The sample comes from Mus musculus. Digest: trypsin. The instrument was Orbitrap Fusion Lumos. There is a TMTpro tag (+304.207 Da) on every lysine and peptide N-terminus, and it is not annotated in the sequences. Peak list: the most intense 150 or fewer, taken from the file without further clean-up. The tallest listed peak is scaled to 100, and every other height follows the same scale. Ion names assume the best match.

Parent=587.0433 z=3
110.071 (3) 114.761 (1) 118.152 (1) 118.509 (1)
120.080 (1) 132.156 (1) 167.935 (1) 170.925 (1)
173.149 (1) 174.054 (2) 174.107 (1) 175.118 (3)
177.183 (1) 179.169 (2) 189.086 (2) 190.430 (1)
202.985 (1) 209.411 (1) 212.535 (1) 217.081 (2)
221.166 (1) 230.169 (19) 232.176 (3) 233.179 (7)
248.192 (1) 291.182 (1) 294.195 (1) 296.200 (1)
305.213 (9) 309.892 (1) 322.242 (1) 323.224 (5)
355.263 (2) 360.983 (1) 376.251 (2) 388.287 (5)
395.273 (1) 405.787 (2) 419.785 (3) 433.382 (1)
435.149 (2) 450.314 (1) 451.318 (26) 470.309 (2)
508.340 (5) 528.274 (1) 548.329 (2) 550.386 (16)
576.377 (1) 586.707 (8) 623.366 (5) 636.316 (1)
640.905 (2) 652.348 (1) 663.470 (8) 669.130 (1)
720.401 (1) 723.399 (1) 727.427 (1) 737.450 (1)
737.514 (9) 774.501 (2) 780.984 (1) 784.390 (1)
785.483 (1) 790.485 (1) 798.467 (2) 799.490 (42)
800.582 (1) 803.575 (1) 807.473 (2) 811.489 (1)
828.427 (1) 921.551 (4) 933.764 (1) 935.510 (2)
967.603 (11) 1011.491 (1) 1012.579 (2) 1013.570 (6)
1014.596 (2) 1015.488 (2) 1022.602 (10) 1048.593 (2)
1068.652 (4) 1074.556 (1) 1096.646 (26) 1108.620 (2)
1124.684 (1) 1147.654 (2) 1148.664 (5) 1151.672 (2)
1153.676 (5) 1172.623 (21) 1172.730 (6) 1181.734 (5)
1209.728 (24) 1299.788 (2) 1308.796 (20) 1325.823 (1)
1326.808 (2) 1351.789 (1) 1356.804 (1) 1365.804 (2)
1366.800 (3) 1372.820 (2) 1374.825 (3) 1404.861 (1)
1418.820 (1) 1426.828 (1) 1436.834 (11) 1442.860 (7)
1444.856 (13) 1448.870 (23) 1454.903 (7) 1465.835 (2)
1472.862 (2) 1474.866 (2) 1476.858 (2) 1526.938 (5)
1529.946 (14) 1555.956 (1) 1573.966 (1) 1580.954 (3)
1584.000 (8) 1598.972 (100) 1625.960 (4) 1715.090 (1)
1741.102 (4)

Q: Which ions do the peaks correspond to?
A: 451.318 [y(1) +K]; 550.386 [y(2) +V]; 663.470 [y(3) +I]; 921.551 [y(5) +EE]; 1022.602 [y(6) +T]; 737.514 [b(1) +K]; 419.785 [b(2)^2+ +T]; 967.603 [b(3) +E]; 1096.646 [b(4) +E]; 1209.728 [b(5) +I]; 1308.796 [b(6) +V]; 774.501 [y(4)-H2O]; 1068.652 [a(4)]; 1181.734 [a(5)]; 305.213 [intact tag]

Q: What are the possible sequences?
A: KTEEIVK - 99%

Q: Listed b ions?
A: b1, b2, b3, b4, b5 and b6.